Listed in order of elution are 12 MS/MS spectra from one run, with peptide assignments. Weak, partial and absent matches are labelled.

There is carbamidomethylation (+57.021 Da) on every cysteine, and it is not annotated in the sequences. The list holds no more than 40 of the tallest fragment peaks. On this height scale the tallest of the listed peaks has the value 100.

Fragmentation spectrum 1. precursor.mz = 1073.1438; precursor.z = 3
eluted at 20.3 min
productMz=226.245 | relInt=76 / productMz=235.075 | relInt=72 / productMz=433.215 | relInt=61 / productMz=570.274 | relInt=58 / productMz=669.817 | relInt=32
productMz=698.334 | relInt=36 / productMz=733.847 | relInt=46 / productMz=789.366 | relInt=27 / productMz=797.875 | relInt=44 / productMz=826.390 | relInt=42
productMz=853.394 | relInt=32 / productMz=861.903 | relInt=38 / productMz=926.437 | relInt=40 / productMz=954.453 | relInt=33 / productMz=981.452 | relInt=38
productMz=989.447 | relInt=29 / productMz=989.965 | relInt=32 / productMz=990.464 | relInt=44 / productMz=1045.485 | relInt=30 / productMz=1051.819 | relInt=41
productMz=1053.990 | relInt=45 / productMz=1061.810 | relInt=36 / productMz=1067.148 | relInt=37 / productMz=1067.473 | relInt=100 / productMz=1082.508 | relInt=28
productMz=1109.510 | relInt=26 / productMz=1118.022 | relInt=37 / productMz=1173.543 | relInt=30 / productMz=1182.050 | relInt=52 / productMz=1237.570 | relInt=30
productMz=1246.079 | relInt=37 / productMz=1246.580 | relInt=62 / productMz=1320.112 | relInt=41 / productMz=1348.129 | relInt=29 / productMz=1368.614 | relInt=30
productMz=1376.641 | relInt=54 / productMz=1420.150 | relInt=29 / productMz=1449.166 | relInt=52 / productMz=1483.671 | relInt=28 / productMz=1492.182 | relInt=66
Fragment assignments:
ion	m/z
y4+	433.215
y5+ +H	570.274
y6+ +Q	698.334
y7+ +Q	826.390
y8+ +Q	954.453
y9+ +Q	1082.508
y11++ +QQ	669.817
y12++ +Q	733.847
y13++ +Q	797.875
y14++ +Q	861.903
y16++ +QQ	989.965
y17++ +Q	1053.990
y18++ +Q	1118.022
y19++ +Q	1182.050
y20++ +Q	1246.079
y22++ +GF	1348.129
y23++ +G	1376.641
y24++ +S	1420.150
y26++ +SG	1492.182
b2+ +SM[+15.9949]	235.075
y13-NH3++	789.366
y14-NH3++	853.394
y16-NH3++	981.452
y17-NH3++	1045.485
y18-NH3++	1109.510
y19-NH3++	1173.543
y20-NH3++	1237.570
y26-NH3++	1483.671
prec-H2O+++	1067.148
prec-NH3+++	1067.473
y16++ isotope	990.464
y20++ isotope	1246.580
Proposed sequence: SM[+15.9949]SGSGGFQQQQQQQQQQQQQQQHGNSR (confidence 99%)
PTMs: oxidation on M2 | Share of listed intensity explained: 80% | Backbone bonds with an ion: 19 of 27 | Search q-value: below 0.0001 | Precursor neutral mass: 3216.410 Da

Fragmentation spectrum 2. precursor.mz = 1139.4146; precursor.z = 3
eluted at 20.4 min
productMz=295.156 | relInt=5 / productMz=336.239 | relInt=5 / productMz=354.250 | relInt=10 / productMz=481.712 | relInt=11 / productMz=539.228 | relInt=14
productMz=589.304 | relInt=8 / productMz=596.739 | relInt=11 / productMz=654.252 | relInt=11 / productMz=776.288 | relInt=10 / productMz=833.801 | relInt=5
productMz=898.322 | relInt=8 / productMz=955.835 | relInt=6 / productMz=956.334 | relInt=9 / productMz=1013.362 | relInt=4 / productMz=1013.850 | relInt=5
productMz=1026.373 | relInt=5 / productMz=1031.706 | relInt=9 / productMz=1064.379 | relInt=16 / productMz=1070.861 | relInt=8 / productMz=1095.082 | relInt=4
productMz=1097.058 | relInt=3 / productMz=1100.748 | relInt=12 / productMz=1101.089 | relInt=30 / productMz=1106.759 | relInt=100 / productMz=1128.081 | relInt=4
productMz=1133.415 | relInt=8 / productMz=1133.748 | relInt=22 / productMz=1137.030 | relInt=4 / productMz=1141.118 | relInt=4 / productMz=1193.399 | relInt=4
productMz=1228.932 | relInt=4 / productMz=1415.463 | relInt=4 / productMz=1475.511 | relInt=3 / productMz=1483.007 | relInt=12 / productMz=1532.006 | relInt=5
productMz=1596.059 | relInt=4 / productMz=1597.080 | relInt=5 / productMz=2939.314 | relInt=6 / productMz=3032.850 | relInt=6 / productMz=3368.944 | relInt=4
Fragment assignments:
ion	m/z
y4+	589.304
y4++	295.156
y7++ +EED	481.712
y8++ +D	539.228
y9++ +D	596.739
y10++ +D	654.252
y12++ +ED	776.288
y13++ +D	833.801
y14++ +E	898.322
y15++ +D	955.835
y17++ +DD	1070.861
y25++	1532.006
y26++ +K	1596.059
b3+ +KPK	354.250
y25-H3PO4++	1483.007
b3-H2O+	336.239
prec-H3PO4+++	1106.759
prec-H2O+++	1133.415
prec-NH3+++	1133.748
y15++ isotope	956.334
Proposed sequence: KPKPGNQS[+79.9663]DEDDDDEDEDDDDEEDERER (confidence 90%)
PTMs: phosphorylation on S8 | Share of listed intensity explained: 66% | Backbone bonds with an ion: 12 of 27 | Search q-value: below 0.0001 | Precursor neutral mass: 3415.222 Da

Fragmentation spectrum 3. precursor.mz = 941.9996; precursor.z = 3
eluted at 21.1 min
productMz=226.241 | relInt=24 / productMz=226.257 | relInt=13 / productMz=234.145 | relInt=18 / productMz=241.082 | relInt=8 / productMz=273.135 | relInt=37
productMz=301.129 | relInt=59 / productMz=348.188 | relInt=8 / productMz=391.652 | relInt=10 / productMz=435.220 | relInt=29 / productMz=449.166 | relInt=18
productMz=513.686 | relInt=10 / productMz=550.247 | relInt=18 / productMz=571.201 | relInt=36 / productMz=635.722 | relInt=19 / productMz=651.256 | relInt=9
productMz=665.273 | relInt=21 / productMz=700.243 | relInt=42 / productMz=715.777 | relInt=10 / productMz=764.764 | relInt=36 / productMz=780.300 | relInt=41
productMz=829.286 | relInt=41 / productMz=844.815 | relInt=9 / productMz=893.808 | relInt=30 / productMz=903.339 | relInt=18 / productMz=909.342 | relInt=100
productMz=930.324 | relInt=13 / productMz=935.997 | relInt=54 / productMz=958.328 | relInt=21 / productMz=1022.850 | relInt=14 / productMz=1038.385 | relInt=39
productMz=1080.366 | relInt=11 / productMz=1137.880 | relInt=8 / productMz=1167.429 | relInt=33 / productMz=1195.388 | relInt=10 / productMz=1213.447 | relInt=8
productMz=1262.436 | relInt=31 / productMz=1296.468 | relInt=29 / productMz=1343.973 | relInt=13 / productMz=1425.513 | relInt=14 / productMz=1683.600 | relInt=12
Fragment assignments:
ion	m/z
y2+ +SK	234.145
y3+ +N	348.188
y4+ +S	435.220
y5+ +D	550.247
y6+ +D	665.273
y7+ +D	780.300
y8+ +E	909.342
y9+ +E	1038.385
y10+ +E	1167.429
y11+ +E	1296.468
y12+ +E	1425.513
y14+ +EE	1683.600
y21++	1262.436
y22++ +Y	1343.973
b2+ +HY	301.129
b6++	391.652
b7++ +D	449.166
b8++ +E	513.686
b9++ +D	571.201
b10++ +E	635.722
b11++ +E	700.243
b12++ +E	764.764
b13++ +E	829.286
b14++ +E	893.808
b15++ +E	958.328
b16++ +E	1022.850
b17++ +D	1080.366
b18++ +D	1137.880
b19++ +D	1195.388
y21-H3PO4++	1213.447
b11-H3PO4++	651.256
b12-H3PO4++	715.777
b14-H3PO4++	844.815
a2+	273.135
prec-H2O+++	935.997
Proposed sequence: HYS[+79.9663]GRTDEDEEEEEEEDDDSNSK (confidence 50%); or HYSGRT[+79.9663]DEDEEEEEEEDDDSNSK (confidence 45%)
Localization is not certain.
Precursor neutral mass: 2822.977 Da

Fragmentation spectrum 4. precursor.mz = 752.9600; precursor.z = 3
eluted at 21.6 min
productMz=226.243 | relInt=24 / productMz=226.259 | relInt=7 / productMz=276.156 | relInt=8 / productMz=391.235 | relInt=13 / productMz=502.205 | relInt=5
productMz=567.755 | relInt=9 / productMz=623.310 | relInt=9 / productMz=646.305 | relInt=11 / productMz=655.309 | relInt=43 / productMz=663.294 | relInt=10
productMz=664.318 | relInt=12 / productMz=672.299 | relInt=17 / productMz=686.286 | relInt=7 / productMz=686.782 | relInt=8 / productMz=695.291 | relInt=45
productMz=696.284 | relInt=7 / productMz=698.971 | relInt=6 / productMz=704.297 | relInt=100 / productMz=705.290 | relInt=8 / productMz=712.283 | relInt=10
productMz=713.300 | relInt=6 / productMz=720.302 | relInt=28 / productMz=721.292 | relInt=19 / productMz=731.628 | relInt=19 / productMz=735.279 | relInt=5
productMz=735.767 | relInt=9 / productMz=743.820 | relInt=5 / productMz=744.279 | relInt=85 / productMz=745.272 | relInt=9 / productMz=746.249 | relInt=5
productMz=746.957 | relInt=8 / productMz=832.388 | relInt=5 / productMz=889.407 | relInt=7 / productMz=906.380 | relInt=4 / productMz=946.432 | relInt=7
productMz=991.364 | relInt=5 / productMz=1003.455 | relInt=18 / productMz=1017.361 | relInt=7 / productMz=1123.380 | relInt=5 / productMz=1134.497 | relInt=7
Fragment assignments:
ion	m/z
y2+ +EK	276.156
y9+	832.388
y10+ +G	889.407
y11+ +G	946.432
y12+ +G	1003.455
y13+ +M	1134.497
y13++	567.755
b6+	746.249
b9+ +M[+15.9949]TE	1123.380
b20++	991.364
prec-H3PO4+++	720.302
prec-CH4SO+++	731.628
prec-H2O+++	746.957
Proposed sequence: S[+79.9663]RSYGDM[+15.9949]TEMGGGGGGGGRDEK (confidence 35%); or SRS[+79.9663]YGDM[+15.9949]TEMGGGGGGGGRDEK (confidence 30%); or SRSY[+79.9663]GDM[+15.9949]TEMGGGGGGGGRDEK (confidence 25%)
Localization is not certain.
Precursor neutral mass: 2255.858 Da

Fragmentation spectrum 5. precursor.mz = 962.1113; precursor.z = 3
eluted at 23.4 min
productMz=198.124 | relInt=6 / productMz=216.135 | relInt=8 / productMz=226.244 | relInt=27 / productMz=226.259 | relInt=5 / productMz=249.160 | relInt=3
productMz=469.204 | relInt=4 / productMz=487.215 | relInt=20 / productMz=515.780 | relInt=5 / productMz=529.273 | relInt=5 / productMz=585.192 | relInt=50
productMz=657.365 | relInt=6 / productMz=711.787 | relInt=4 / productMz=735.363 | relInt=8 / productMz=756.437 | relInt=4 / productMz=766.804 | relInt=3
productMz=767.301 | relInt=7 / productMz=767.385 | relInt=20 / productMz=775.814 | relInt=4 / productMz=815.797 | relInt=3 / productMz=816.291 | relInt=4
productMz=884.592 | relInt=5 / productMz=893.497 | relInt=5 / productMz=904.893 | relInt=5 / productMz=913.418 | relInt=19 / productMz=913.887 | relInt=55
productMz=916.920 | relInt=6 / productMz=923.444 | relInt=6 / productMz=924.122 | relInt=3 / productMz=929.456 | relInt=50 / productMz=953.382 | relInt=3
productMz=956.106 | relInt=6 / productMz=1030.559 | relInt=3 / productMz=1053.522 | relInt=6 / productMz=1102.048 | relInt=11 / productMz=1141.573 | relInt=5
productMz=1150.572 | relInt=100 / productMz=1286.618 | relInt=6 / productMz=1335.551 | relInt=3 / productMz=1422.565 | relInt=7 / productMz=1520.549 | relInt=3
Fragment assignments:
ion	m/z
y5+	529.273
y6+ +K	657.365
y7+ +V	756.437
y8+ +H	893.497
y9+ +H	1030.559
y9++	515.780
y21++	1053.522
y22++ +P	1102.048
y23++ +P	1150.572
b2+ +SK	216.135
b5+ +S[+79.9663]SD	585.192
y23-H2O++	1141.573
b2-H2O+	198.124
b5-H3PO4+	487.215
prec-H3PO4+++	929.456
prec-H2O+++	956.106
Proposed sequence: SKS[+79.9663]SDPPPSSSSSSSGNVVHHVKPAGER (confidence 60%); or S[+79.9663]KSSDPPPSSSSSSSGNVVHHVKPAGER (confidence 20%); or SKSS[+79.9663]DPPPSSSSSSSGNVVHHVKPAGER (confidence 10%)
Localization is not certain.
Precursor neutral mass: 2883.312 Da

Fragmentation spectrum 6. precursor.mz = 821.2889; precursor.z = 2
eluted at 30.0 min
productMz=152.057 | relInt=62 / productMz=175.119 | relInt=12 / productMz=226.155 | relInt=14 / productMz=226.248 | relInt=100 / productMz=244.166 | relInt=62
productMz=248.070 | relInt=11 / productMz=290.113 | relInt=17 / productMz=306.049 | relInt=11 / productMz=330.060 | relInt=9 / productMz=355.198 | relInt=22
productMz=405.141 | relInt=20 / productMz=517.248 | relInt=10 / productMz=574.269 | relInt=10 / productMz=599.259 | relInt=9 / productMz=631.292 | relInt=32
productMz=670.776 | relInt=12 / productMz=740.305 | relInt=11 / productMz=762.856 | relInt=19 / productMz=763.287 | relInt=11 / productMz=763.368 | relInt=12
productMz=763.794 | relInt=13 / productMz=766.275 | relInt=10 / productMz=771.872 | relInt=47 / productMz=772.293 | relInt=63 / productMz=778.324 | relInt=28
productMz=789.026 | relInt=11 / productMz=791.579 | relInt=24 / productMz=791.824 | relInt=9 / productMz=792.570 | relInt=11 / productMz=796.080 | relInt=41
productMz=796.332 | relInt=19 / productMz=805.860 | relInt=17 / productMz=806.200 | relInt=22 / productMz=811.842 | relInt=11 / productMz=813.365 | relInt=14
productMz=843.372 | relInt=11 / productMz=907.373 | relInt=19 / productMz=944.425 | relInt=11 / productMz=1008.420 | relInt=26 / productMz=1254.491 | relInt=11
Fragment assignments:
ion	m/z
y1+ +R	175.119
y7+	517.248
y8+ +G	574.269
y9+ +G	631.292
y10+ +M[+15.9949]	778.324
y11+ +E	907.373
y12+ +T	1008.420
y14+ +DM	1254.491
y11-CH4SO+	843.372
y12-CH4SO+	944.425
b3-H3PO4+	290.113
b4-H3PO4+	405.141
b7-H3PO4+	766.275
prec-H3PO4++	772.293
Proposed sequence: S[+79.9663]YGDMTEM[+15.9949]GGGGGGGGR (confidence 99%)
PTMs: phosphorylation on S1 and oxidation on M8 | Share of listed intensity explained: 32% | Backbone bonds with an ion: 8 of 16 | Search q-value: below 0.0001 | Precursor neutral mass: 1640.563 Da

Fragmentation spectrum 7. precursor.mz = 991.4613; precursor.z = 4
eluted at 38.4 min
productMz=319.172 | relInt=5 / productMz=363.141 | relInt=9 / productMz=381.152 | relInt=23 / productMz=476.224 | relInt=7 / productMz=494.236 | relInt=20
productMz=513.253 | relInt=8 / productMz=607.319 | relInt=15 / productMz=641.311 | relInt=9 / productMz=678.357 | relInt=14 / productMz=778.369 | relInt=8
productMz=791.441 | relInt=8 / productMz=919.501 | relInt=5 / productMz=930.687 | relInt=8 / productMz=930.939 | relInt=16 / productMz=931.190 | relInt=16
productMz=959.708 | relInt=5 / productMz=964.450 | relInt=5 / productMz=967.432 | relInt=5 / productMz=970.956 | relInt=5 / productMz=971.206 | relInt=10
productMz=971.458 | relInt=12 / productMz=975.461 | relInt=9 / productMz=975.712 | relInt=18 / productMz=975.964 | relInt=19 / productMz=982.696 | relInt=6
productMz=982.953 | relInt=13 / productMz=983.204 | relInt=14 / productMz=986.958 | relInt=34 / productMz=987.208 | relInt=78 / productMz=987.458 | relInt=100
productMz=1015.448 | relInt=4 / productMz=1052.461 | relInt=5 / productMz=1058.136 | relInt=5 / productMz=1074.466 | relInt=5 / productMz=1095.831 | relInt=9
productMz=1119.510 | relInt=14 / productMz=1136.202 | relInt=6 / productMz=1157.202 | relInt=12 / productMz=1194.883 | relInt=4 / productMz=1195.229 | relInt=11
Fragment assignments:
ion	m/z
y3+ +GSR	319.172
y5+ +GH	513.253
y6+ +Q	641.311
y7+ +H	778.369
y8+ +W	964.450
y18++	1074.466
y25+++	1015.448
y26+++ +Q	1058.136
y27+++ +L	1095.831
y28+++ +A	1119.510
y29+++ +L	1157.202
y31++++ +HL	930.687
b3+ +ENH	381.152
b4+ +L	494.236
b5+ +L	607.319
b6+ +A	678.357
b7+ +L	791.441
b8+ +Q	919.501
b3-H2O+	363.141
b4-H2O+	476.224
prec-CH4SO++++	975.461
prec-H2O++++	986.958
prec-NH3++++	987.208
y31++++ isotope	930.939
y31++++ 2nd isotope	931.190
prec-CH4SO++++ isotope	975.712
prec-CH4SO++++ 2nd isotope	975.964
prec-NH3++++ isotope	987.458
Proposed sequence: ENHLLALQQQQQQQQHQQQNENSAM[+15.9949]WHQGHGSR (confidence 90%)
PTMs: oxidation on M25 | Share of listed intensity explained: 84% | Backbone bonds with an ion: 13 of 32 | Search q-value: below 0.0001 | Precursor neutral mass: 3961.816 Da

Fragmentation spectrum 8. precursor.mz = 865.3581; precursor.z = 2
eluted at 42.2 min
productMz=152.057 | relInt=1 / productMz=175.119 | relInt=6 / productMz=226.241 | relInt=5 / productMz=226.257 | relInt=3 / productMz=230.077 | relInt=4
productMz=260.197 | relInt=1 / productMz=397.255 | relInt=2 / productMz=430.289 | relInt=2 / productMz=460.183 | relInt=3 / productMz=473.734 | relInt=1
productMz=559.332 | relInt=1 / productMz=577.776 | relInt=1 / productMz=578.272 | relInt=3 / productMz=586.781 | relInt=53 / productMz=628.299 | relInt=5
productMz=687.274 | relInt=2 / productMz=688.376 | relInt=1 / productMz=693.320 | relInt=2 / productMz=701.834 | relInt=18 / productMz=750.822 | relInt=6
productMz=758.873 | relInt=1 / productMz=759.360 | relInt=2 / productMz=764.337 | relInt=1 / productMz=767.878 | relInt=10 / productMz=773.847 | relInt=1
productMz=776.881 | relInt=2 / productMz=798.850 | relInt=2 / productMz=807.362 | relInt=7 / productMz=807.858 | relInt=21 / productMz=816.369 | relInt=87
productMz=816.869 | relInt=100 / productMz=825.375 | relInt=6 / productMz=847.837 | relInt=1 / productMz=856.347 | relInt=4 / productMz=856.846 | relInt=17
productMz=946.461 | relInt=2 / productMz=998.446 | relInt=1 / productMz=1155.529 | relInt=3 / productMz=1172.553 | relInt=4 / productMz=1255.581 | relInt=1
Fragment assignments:
ion	m/z
y1+ +R	175.119
y3+ +VR	430.289
y4+ +E	559.332
y5+ +E	688.376
y7+ +EE	946.461
y7++	473.734
y9+ +PE	1172.553
y9++	586.781
y11++ +FT[+79.9663]	750.822
b2+ +ND	230.077
y9-NH3+	1155.529
y9-H2O++	577.776
y9-NH3++	578.272
y10-H3PO4+	1255.581
y10-H3PO4++	628.299
y11-H3PO4++	701.834
b4-H3PO4+	460.183
prec-H3PO4++	816.369
prec-H2O++	856.347
prec-NH3++	856.846
prec-H3PO4++ isotope	816.869
Proposed sequence: NDFT[+79.9663]PEEEEEVRR (confidence 99%)
PTMs: phosphorylation on T4 | Share of listed intensity explained: 82% | Backbone bonds with an ion: 7 of 12 | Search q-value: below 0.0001 | Precursor neutral mass: 1728.702 Da

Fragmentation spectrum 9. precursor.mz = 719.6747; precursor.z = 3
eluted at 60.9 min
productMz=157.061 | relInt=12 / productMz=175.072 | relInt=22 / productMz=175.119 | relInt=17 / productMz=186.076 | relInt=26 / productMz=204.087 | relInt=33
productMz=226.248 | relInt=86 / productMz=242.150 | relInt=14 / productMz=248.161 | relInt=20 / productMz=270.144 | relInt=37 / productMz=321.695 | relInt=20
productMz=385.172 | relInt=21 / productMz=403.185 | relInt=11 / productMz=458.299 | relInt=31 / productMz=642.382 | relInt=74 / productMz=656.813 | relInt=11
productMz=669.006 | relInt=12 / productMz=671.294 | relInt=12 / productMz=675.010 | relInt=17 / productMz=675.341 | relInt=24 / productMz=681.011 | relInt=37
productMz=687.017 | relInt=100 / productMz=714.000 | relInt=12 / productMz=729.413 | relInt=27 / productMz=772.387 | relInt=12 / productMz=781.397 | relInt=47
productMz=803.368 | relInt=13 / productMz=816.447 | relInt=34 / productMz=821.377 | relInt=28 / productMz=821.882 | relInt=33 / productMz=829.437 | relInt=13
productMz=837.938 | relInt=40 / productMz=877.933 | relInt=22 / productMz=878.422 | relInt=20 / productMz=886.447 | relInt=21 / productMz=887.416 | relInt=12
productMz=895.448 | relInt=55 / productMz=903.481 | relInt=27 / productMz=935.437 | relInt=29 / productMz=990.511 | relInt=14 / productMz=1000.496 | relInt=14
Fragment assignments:
ion	m/z
y2+ +TK	248.161
y4+ +PL	458.299
y6+ +PS	642.382
y6++	321.695
y7+ +S	729.413
y8+ +S	816.447
y9+ +S	903.481
y10+ +S	990.511
y16++	821.377
y18++ +DL	935.437
b2+ +SS	175.072
b4+ +LD	403.185
b10+	1000.496
b13++ +S[+79.9663]SS	671.294
y9-NH3+	886.447
y16-H3PO4++	772.387
b2-H2O+	157.061
b3-H2O+	270.144
b4-H2O+	385.172
prec-H3PO4+++	687.017
prec-NH3+++	714.000
y16++ isotope	821.882
Proposed sequence: SSLDLGRPSSS[+79.9663]SSSSPSPLTK (confidence 40%); or SSLDLGRPS[+79.9663]SSSSSSPSPLTK (confidence 30%); or SSLDLGRPSS[+79.9663]SSSSSPSPLTK (confidence 20%)
Localization is not certain.
Precursor neutral mass: 2156.002 Da

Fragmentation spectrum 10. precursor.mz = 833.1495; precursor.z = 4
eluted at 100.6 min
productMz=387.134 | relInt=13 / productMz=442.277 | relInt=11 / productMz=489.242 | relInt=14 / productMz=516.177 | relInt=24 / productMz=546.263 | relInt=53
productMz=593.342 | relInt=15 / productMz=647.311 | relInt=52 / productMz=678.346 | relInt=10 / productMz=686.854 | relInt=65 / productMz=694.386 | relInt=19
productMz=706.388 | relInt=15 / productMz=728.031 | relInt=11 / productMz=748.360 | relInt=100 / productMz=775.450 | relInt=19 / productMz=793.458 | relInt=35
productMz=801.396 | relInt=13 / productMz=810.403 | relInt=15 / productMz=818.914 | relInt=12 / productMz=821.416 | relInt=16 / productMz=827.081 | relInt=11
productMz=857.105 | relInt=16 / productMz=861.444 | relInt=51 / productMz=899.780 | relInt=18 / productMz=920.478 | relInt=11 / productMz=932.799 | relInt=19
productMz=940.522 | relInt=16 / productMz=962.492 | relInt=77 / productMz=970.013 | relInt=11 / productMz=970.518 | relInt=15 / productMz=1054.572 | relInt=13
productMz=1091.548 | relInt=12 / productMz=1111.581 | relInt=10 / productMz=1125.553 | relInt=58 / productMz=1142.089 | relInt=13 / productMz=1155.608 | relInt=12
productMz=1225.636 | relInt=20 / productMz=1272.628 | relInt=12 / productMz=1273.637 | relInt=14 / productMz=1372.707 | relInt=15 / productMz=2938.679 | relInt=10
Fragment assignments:
ion	m/z
y4+	442.277
y6+ +YT	706.388
y16++	920.478
y17++ +V	970.013
y24+++	899.780
y25+++ +V	932.799
b3-H2O+	387.134
b4-H2O+	516.177
y17++ isotope	970.518
Proposed sequence: EM[+15.9949]QEVEGQTDEVVLDHLHATAFQYTPLGR (confidence 60%); or something else (confidence 40%)
Precursor neutral mass: 3328.569 Da
Apparently also in the isolation window: HALGTITVFNGNFYTLTTGANER (3+), giving y4+ 489.242, y5+ 546.263, b6+ 593.342, y6+ 647.311, b7+ 694.386, y7+ 748.360, b8+ 793.458, y8+ 861.444, b9+ 940.522, y9+ 962.492, b10+ 1054.572, y10+ 1125.553, b12+ 1225.636, y11+ 1272.628, b13+ 1372.707

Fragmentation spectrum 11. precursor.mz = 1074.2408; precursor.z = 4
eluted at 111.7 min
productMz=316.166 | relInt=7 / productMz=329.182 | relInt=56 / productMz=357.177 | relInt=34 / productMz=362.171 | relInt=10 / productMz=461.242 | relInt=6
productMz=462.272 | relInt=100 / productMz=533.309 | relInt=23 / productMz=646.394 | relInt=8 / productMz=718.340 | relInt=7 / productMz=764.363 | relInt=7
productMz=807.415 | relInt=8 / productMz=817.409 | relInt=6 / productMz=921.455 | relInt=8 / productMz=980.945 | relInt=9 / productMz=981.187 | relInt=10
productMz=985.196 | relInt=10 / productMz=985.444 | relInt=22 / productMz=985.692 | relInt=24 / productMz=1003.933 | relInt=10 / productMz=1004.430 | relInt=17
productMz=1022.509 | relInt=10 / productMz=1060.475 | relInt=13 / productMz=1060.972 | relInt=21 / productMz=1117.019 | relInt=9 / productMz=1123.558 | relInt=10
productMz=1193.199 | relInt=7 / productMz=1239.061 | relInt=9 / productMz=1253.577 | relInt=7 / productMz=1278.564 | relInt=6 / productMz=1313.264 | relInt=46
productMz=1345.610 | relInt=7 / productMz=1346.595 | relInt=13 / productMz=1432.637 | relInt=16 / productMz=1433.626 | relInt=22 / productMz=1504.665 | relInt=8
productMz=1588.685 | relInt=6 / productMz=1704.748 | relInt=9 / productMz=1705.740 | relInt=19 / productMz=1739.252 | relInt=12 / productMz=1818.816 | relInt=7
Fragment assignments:
ion	m/z
y4+	462.272
y5+ +A	533.309
y6+ +L	646.394
y31++	1739.252
b4+	357.177
b7+ +PTY	718.340
b8+ +V	817.409
a4+	329.182
int(APF)	316.166
int(PTY)	362.171
int(PTYV)	461.242
Proposed sequence: GADIPTYVMGVNEQDYGHDVANIISNASCTT[+79.9663]NCLAPFAK (confidence 20%); or GADIPTYVMGVNEQDYGHDVANIISNASCT[+79.9663]TNCLAPFAK (confidence 15%); or GADIPTYVMGVNEQDYGHDVANIISNAS[+79.9663]CTTNCLAPFAK (confidence 10%); or GADIPTYVMGVNEQDY[+79.9663]GHDVANIISNASCTTNCLAPFAK (confidence 5%); or something else (confidence 50%)
Localization is not certain.
Precursor neutral mass: 4292.934 Da

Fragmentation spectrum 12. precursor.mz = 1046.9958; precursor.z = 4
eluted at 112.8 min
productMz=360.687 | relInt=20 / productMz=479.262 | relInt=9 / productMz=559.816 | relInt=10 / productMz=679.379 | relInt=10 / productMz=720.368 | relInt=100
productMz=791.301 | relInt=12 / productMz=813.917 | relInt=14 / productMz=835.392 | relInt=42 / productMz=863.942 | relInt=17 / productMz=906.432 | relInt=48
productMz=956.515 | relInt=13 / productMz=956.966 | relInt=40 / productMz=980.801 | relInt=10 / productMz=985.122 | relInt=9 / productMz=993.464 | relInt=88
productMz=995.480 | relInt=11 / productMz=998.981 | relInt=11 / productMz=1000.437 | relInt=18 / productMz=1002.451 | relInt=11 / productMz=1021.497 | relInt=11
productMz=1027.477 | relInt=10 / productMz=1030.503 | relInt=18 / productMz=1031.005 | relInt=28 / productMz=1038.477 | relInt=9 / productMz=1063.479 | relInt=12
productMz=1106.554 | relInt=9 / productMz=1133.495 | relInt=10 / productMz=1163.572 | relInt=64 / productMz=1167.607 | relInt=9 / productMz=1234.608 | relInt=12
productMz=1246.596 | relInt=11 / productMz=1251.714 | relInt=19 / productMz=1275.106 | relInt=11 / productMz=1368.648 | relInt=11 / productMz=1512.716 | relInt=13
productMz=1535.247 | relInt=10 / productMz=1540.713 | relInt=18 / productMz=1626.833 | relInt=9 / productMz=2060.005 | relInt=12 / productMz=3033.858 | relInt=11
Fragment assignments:
ion	m/z
y6+	720.368
y6++	360.687
y7+ +D	835.392
y8+ +A	906.432
y9+ +S	993.464
y10+ +L	1106.554
y11+ +G	1163.572
y12+ +A	1234.608
y20++	1063.479
b16++	863.942
b18++ +GE	956.966
b19+ +F	2060.005
b19++	1030.503
b23++	1246.596
b24++ +G	1275.106
b19-H2O++	1021.497
b19++ isotope	1031.005
Proposed sequence: VKYLGPFSGESPSYLTGEFPGDYGWDTAGLSADPETFAR (confidence 90%)
PTMs: none | Share of listed intensity explained: 67% | Backbone bonds with an ion: 12 of 38 | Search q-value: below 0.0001 | Precursor neutral mass: 4183.954 Da

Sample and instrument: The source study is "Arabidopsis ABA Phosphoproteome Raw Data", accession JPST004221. The sample analysed here came from Arabidopsis thaliana. The sample: strain: Col-0; genotype: wild type; material: shoot; treatment: abscisic acid (ABA); dose: 50 µM; time: 90 min; extract: phosphopeptide enrichment (HAMMOC). Protease: trypsin. The spectra come from Q Exactive, and fragmentation was by HCD.